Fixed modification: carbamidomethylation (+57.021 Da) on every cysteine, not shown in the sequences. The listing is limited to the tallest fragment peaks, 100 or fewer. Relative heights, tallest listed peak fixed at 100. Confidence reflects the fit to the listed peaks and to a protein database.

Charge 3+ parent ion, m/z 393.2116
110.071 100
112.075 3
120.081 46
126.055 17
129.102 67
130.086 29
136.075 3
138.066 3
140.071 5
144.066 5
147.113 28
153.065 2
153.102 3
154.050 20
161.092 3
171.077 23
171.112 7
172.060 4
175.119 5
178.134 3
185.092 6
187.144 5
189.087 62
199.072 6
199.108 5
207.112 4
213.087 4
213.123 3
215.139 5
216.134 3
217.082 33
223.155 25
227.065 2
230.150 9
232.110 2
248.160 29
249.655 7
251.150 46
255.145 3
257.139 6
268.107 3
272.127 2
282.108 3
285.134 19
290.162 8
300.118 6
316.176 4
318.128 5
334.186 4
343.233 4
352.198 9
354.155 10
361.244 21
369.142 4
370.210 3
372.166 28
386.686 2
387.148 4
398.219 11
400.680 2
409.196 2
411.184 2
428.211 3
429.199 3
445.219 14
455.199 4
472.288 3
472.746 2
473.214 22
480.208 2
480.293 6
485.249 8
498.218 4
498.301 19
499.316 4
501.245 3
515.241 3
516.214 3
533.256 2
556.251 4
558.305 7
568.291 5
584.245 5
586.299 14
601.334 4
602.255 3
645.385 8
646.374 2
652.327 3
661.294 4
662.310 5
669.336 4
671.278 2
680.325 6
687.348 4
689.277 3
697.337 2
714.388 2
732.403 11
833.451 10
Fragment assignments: y1 (147.113) | y2 (248.160) | y3 (361.244) | y4 (498.301) | y4^2 (249.655) | y6 (732.403) | y7 (833.451) | b2 (216.134) | b5 (533.256) | b6 (680.325) | b7^2 (409.196) | y1-18 (129.102) | y1-17 (130.086) | y2-18 (230.150) | y3-18 (343.233) | y4-18 (480.293) | y6-18 (714.388) | y8-18^2 (472.746) | b2-17 (199.108) | b4-18 (428.211) | b4-17 (429.199) | b5-18 (515.241) | b6-18 (662.310) | b7-17^2 (400.680) | a6 (652.327) | internal SET-18 (300.118) | internal SET (318.128) | internal HLT-18 (334.186) | internal HLT (352.198) | internal SFH-18 (354.155) | internal SFH (372.166) | internal FHL (398.219) | internal TSFH (473.214) | internal SFHL (485.249) | immonium H (110.071) | immonium F (120.081)
Best hit: KSETSFHLTK
Probability correct: 99%
Elemental formula: C52H84N14O17 | Bond coverage: 8 of 9

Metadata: The sample: run type: standard. Fragmentation technique: HCD. Material: synthetic peptides.